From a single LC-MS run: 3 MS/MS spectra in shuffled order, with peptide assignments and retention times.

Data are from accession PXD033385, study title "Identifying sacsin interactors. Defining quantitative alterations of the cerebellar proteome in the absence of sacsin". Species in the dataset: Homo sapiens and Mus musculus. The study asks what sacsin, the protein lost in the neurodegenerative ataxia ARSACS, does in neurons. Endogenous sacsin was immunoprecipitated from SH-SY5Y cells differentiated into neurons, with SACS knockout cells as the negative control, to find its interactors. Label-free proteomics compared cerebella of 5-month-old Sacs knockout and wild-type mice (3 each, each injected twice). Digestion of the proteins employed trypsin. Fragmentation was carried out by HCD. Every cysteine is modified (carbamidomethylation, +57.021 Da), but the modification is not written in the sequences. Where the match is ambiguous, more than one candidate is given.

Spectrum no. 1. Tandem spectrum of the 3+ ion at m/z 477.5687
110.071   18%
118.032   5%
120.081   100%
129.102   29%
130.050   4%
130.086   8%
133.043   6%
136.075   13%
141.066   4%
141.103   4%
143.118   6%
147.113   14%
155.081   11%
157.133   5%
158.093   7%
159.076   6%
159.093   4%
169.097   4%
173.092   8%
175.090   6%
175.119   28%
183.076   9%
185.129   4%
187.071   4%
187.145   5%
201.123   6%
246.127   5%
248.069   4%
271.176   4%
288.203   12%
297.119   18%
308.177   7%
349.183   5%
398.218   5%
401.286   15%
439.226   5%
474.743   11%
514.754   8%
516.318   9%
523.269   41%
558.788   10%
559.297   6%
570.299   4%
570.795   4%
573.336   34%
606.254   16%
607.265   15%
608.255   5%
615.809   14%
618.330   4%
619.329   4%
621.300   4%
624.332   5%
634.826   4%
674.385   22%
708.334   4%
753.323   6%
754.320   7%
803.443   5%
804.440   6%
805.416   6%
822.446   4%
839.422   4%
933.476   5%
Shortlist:
1. EANAPAFDRHFR	99%
Identified fragments: 110.071: H immonium; 120.081: F immonium; 141.103: internal AP-CO; 158.093: y1-NH3; 169.097: internal AP; 173.092: a2; 175.119: y1; 183.076: b2-H2O; 297.119: b3-H2O; 308.177: y4^2+; 439.226: y6^2+; 474.743: y7^2+; 514.754: y8-NH3^2+; 523.269: y8^2+; 558.788: y9^2+; 615.809: y10^2+
Elution time: 34.7 minutes

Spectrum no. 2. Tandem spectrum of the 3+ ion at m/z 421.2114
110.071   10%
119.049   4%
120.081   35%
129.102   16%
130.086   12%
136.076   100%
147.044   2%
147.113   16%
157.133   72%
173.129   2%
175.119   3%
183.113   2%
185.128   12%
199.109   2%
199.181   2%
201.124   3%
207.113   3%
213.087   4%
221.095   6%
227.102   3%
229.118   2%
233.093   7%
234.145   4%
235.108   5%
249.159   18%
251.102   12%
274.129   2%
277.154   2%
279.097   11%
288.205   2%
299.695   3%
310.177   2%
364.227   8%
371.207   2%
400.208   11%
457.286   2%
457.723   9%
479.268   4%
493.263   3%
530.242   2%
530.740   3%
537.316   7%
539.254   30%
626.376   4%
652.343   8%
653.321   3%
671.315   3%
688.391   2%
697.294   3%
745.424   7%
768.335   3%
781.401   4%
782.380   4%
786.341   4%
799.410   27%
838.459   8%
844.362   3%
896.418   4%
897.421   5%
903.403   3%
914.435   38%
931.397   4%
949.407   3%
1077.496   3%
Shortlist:
1. AIYDFDRFSK	99%
Identified fragments: 120.081: F immonium; 129.102: y1-H2O; 130.086: y1-NH3; 136.076: Y immonium; 147.113: y1; 157.133: a2; 185.128: b2; 207.113: internal FS-CO; 234.145: y2; 235.108: internal FS; 249.159: internal IY-CO; 251.102: internal YD-CO; 277.154: internal IY; 279.097: internal YD; 400.208: y6^2+; 457.723: y7^2+; 530.740: y8-NH3^2+; 537.316: y4; 539.254: y8^2+; 652.343: y5; 781.401: y6-H2O; 782.380: y6-NH3; 799.410: y6; 896.418: y7-H2O; 897.421: y7-H2O isotope; 914.435: y7; 1077.496: y8
Elution time: 42.8 minutes

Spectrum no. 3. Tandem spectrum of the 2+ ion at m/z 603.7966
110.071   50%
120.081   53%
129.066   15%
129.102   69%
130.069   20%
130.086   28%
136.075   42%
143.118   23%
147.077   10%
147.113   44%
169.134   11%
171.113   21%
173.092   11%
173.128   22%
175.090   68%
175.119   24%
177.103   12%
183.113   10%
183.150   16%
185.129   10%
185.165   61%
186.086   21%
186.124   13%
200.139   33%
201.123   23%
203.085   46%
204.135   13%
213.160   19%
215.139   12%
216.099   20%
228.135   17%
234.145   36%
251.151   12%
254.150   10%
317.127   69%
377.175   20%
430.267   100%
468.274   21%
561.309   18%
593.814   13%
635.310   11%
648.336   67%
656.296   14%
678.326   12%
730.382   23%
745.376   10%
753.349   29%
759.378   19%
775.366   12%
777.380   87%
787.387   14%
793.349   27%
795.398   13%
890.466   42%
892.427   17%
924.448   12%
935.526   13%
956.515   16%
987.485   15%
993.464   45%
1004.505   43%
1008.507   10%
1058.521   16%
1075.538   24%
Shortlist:
1. MANLESMPVSK	99%
Identified fragments: 129.102: y1-H2O; 130.086: y1-NH3; 147.113: y1; 175.090: a2; 186.086: internal AN; 200.139: internal NL-CO; 203.085: b2; 228.135: internal NL; 234.145: y2; 317.127: b3; 430.267: y4; 561.309: y5; 648.336: y6; 759.378: y7-H2O; 777.380: y7; 890.466: y8; 987.485: y9-NH3; 1004.505: y9; 1058.521: y10-NH3; 1075.538: y10
Elution time: 34.0 minutes